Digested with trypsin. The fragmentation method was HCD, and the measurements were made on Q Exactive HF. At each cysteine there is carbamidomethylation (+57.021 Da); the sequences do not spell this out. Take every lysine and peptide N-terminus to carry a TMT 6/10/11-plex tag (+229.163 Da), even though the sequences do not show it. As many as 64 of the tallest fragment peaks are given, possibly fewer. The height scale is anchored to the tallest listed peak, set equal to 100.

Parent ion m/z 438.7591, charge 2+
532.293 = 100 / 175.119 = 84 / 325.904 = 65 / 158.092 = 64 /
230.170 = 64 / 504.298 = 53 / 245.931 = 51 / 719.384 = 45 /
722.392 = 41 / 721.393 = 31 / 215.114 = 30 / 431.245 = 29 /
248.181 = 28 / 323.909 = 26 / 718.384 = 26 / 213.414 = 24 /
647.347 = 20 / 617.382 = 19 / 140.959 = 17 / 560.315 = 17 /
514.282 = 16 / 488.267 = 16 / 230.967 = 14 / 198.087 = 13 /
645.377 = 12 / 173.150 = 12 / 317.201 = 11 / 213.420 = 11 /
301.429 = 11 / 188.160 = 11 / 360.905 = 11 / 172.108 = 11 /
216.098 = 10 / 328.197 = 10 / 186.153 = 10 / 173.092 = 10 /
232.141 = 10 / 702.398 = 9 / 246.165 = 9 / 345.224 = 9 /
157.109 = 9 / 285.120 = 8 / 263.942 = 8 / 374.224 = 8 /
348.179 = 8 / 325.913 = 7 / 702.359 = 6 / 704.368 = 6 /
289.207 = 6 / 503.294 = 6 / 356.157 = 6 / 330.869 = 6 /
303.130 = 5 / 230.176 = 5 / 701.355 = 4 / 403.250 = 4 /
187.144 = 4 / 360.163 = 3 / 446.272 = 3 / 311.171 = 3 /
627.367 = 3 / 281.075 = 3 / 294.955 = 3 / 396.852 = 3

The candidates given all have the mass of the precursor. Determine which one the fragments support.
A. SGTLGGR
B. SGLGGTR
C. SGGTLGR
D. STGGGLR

C - SGGTLGR.

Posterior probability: 99%
Explained peaks: 157.109 -> y1-H2O, 158.092 -> y1-NH3, 175.119 -> y1, 198.087 -> internal GGT-H2O, 215.114 -> y2-NH3, 216.098 -> internal GGT, 230.170 -> intact tag, 232.141 -> y2, 289.207 -> a1, 317.201 -> b1, 328.197 -> y3-NH3, 345.224 -> y3, 374.224 -> b2, 403.250 -> a3, 431.245 -> b3, 446.272 -> y4, 503.294 -> y5, 504.298 -> a4, 514.282 -> b4-H2O, 532.293 -> b4, 560.315 -> y6, 617.382 -> a5, 627.367 -> b5-H2O, 645.377 -> b5, 702.398 -> b6